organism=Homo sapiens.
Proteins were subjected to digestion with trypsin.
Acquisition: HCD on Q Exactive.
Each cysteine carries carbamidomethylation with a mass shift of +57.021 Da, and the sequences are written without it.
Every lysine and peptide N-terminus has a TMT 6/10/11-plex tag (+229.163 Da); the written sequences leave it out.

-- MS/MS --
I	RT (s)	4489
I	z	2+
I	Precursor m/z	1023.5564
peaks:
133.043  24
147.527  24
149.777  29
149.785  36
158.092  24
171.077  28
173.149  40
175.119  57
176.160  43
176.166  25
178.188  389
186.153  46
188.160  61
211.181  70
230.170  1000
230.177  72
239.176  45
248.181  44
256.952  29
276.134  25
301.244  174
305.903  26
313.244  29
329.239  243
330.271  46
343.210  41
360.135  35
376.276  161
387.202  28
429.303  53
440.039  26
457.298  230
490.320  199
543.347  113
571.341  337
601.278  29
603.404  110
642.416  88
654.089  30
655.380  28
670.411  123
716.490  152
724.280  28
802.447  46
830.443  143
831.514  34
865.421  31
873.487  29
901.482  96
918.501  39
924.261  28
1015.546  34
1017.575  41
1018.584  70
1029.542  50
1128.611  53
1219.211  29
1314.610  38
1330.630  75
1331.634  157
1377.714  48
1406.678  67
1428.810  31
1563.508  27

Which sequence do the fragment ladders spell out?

Charge 2+ and m/z 1023.5564 put the neutral mass of the precursor at 2045.098 Da.

y ladder, read from the C-terminal end, beginning with water plus a proton (19.018):
y1 376.276: +357.258 = K(+229.16)
y2 490.320: +114.044 = N
y3 603.404: +113.084 = L/I
y4 716.490: +113.086 = L/I
y5 831.514: +115.024 = D
y? 1017.575: +186.061 = a gap (could be W, or A + D, or E + G, in either order)
Remainder from the last y ion to MH+: 1028.53 = an unresolved gap

b ions in order from the N-terminus, measured from a proton (1.007):
b1 329.239: +328.232 = V with the terminal +229.16
b2 457.298: +128.059 = Q
b3 571.341: +114.043 = N
b4 670.411: +99.070 = V
b5 830.443: +160.032 = C(+57.02)
b6 901.482: +71.039 = A
b7 1029.542: +128.060 = Q
b? 1330.630: +301.088 = a gap (could be D + W, in either order)

These singly charged ions give only part of the sequence: VQNVCAQ{186.061}DLLNK. Mass does not tell L from I, so L stands for either.

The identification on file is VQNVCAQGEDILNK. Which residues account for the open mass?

GE accounts for the 186.061 gap (calc. 186.064).
The peptide's calculated mass is 2045.098 Da.

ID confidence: 0.99
Annotation: 230.170: cleaved tag, 571.341: b3, 329.239: b1, 457.298: b2, 490.320: y2, 301.244: a1, 376.276: y1, 716.490: y4, 830.443: b5, 670.411: b4, 543.347: a3, 603.404: y3, 901.482: b6, 642.416: a4, 1330.630: b10, 1128.611: y8-NH3, 429.303: a2, 1029.542: b7, 802.447: a5, 1017.575: y7, 360.135: int CAQ, 831.514: y5, 873.487: a6, 133.043: immonium C(cam)